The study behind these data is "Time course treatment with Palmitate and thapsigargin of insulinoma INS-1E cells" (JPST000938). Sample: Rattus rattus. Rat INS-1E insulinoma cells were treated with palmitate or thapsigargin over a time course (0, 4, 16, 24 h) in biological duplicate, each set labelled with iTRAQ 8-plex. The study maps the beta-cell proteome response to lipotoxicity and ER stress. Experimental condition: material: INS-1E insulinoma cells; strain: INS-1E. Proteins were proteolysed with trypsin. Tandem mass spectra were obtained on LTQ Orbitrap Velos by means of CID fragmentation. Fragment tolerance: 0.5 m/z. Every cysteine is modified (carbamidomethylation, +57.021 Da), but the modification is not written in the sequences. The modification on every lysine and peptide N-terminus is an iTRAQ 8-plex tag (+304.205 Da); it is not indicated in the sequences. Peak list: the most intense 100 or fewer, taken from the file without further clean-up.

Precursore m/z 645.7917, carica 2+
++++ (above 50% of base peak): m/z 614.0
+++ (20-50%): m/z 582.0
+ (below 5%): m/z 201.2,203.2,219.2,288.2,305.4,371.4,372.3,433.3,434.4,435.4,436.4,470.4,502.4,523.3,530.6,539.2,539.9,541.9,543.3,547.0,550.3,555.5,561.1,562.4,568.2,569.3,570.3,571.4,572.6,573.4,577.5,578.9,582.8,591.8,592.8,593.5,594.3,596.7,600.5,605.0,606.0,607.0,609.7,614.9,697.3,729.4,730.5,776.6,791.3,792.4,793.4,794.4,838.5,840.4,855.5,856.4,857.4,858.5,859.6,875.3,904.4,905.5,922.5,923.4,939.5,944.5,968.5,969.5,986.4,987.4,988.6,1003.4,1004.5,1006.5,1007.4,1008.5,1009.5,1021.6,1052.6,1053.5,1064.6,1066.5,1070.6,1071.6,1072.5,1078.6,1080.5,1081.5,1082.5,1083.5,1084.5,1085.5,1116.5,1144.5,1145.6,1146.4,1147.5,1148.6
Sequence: ECM[+15.9949]DM[+15.9949]LR (probable, 90%)
Chemical formula: C43[13C]7H87N14[15N]O18S3
Share of listed intensity explained: 6%
Bonds covered: 2 of 6
From protein: Glutaminase kidney isoform, mitochondrial (Gls, P13264)
Position in protein: 182-188
Measured neutral mass: 1289.569 Da
Fragment assignments: 435.4 y3; 434.4 b1; 856.4 b4; 436.4 y3 M+1; 857.4 b4 M+1